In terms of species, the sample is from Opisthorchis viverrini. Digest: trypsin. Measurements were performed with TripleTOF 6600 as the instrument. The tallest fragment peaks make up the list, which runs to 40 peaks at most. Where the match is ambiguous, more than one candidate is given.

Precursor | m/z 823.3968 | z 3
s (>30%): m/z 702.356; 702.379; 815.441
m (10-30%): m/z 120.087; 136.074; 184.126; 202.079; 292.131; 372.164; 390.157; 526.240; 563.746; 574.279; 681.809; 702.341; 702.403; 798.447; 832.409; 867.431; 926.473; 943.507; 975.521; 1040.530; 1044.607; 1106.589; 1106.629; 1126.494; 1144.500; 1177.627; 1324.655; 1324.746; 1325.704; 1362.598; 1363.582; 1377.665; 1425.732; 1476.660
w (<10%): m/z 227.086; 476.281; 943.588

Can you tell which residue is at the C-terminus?
Residue: lysine (K).

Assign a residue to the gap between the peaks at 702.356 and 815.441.
Delta = 113.085; match: leucine or isoleucine (L/I) (residue mass 113.084).

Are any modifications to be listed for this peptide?
No reportable modification.

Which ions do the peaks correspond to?
136.07 imm. Y | 202.08 b2 | 390.16 b4 | 476.28 y4 | 526.24 int PNWQ | 702.36 y6 | 815.44 y7 | 832.41 y14-H2O++ | 926.47 y8-NH3 | 943.51 y8 | 1106.59 y9 | 1126.49 b10-H2O | 1144.50 b10 | 1177.63 y10 | 1324.66 y11 | 1362.60 b12 | 1425.73 y12

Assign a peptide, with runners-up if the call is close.
NSTSPNWQQTFAYQIPESELK (very strong, 99%)

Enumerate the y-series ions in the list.
y4, y6, y7, y8, y9, y10, y11 and y12.

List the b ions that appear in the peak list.
b2, b4, b10 and b12.

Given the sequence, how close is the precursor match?
The calculated m/z comes out at 823.3958, for an error of +1.2 ppm.

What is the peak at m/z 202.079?
The ion b2 gives the peak at m/z 202.079; it corresponds to the first 2 residues (NS), charge 1+.